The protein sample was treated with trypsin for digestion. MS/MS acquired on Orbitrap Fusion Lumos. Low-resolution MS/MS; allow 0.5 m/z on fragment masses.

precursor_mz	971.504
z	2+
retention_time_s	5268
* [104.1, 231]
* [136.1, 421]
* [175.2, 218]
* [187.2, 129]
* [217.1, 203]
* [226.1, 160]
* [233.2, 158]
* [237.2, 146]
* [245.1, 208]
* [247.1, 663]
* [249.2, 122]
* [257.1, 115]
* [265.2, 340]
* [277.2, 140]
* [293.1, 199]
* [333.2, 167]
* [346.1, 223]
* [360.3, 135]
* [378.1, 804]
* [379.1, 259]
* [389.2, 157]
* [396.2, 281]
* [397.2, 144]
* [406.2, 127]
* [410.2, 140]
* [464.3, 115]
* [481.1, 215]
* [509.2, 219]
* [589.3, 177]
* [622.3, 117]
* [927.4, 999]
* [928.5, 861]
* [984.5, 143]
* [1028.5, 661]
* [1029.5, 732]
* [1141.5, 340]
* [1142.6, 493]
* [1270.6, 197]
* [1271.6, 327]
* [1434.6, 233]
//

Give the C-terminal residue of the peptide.
It is arginine (R).

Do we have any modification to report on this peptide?
No, none to report.

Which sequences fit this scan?
YTMLYEITPQIAETIR
Probability correct: 0.99
Next best: none

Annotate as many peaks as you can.
* 104.1 = M immonium
* 175.2 = y1+
* 237.2 = a2+
* 247.1 = b2-H2O+
* 265.2 = b2+
* 378.1 = b3-H2O+
* 379.1 = b3-H2O+ M+1
* 389.2 = y3+
* 396.2 = b3+
* 464.3 = y8++
* 481.1 = a4+
* 509.2 = b4+
* 589.3 = y5+
* 927.4 = y8+
* 1028.5 = y9+
* 1141.5 = y10+
* 1270.6 = y11+

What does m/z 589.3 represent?
The ion at m/z 589.3 is y5+, corresponding to the last 5 residues (AETIR), charge 1+.

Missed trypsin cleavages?
No.